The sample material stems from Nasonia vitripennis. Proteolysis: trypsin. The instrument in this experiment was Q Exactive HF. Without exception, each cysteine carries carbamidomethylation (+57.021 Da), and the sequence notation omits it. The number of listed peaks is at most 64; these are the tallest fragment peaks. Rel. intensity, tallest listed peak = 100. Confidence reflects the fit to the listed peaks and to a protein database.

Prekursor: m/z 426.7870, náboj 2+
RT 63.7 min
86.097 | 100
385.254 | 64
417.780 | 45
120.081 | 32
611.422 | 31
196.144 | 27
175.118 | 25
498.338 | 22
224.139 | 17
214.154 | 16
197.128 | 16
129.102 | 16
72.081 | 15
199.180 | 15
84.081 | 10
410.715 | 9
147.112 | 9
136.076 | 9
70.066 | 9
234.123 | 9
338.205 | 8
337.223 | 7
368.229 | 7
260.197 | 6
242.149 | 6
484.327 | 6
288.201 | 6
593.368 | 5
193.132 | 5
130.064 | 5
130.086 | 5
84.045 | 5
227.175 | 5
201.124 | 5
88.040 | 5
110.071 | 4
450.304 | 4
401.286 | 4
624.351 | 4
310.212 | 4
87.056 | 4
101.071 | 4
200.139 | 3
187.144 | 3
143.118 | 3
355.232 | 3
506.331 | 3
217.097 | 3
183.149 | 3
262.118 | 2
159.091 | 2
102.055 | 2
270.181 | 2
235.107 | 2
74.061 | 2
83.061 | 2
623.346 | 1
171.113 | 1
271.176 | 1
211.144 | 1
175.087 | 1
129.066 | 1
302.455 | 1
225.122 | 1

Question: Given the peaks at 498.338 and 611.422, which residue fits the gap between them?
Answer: It works out to 113.084, which fits leucine or isoleucine (L/I) (residue mass 113.084).

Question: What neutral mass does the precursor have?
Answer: 851.559 Da, from (m/z − 1.00728) × 2.

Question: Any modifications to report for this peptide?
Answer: No.

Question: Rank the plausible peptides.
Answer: QLLLPIR (confidence 95%); QLLIPIR (confidence 5%)
Leucine and isoleucine cannot be told apart here.

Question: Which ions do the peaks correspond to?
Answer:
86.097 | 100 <L/I immonium>
385.254 | 64 <y3>
417.780 | 45 <parent-H2O++>
120.081 | 32 <n/a>
611.422 | 31 <y5>
196.144 | 27 <n/a>
175.118 | 25 <y1>
498.338 | 22 <y4>
224.139 | 17 <b2-H2O>
214.154 | 16 <a2>
197.128 | 16 <n/a>
129.102 | 16 <n/a>
72.081 | 15 <n/a>
199.180 | 15 <int. LL-CO>
84.081 | 10 <n/a>
410.715 | 9 <n/a>
147.112 | 9 <n/a>
136.076 | 9 <n/a>
70.066 | 9 <P immonium>
234.123 | 9 <n/a>
338.205 | 8 <b3-NH3>
337.223 | 7 <b3-H2O>
368.229 | 7 <y3-NH3>
260.197 | 6 <n/a>
242.149 | 6 <b2>
484.327 | 6 <n/a>
288.201 | 6 <y2>
593.368 | 5 <n/a>
193.132 | 5 <n/a>
130.064 | 5 <n/a>
130.086 | 5 <n/a>
84.045 | 5 <Q-NH3 immonium>
227.175 | 5 <int. LL>
201.124 | 5 <n/a>
88.040 | 5 <n/a>
110.071 | 4 <n/a>
450.304 | 4 <b4-H2O>
401.286 | 4 <n/a>
624.351 | 4 <n/a>
310.212 | 4 <n/a>
87.056 | 4 <n/a>
101.071 | 4 <a1>
200.139 | 3 <n/a>
187.144 | 3 <n/a>
143.118 | 3 <n/a>
355.232 | 3 <b3>
506.331 | 3 <n/a>
217.097 | 3 <n/a>
183.149 | 3 <int. LP-CO>
262.118 | 2 <n/a>
159.091 | 2 <n/a>
102.055 | 2 <n/a>
270.181 | 2 <n/a>
235.107 | 2 <n/a>
74.061 | 2 <n/a>
83.061 | 2 <n/a>
623.346 | 1 <n/a>
171.113 | 1 <n/a>
271.176 | 1 <y2-NH3>
211.144 | 1 <int. LP>
175.087 | 1 <n/a>
129.066 | 1 <n/a>
302.455 | 1 <n/a>
225.122 | 1 <b2-NH3>

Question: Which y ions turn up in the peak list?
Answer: y1, y2, y3, y4 and y5.

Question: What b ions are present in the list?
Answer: b2 and b3.

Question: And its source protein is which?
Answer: UBR-type domain-containing protein (A0A7M7QLY0), residues 117 to 123 (shared; other genes: 3).